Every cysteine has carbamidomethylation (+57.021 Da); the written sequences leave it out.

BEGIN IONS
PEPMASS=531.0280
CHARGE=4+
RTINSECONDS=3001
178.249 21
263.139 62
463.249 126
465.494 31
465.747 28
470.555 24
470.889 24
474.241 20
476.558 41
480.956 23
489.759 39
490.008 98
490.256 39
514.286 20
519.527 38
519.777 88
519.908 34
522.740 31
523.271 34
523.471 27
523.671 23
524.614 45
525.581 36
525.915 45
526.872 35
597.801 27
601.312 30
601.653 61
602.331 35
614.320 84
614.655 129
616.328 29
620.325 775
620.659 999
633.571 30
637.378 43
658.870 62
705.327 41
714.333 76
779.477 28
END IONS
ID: SRELGTGCLKPKFGGAAAGPF 0.60
Neutral mass: 2120.083 Da
Matched peaks: 263.14 [y2] | 601.31 [b18^3+] | 620.33 [b19^3+] | 620.66 [b19^3+ iso1]

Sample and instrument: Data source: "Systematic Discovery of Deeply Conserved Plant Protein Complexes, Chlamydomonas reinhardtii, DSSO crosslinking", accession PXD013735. Sample from Chlamydomonas reinhardtii. Recorded for this sample: run type: fraction series; strain: UTEX 90; material: whole-cell native extract; treatment: DSSO crosslinking (0.5 mM, 1 hour); extract: size exclusion chromatography fraction of native extract; fraction: SEC fraction 15. Digestion was done with chymotrypsin. For these measurements the instrument was Orbitrap Fusion Lumos and fragmentation was done by CID.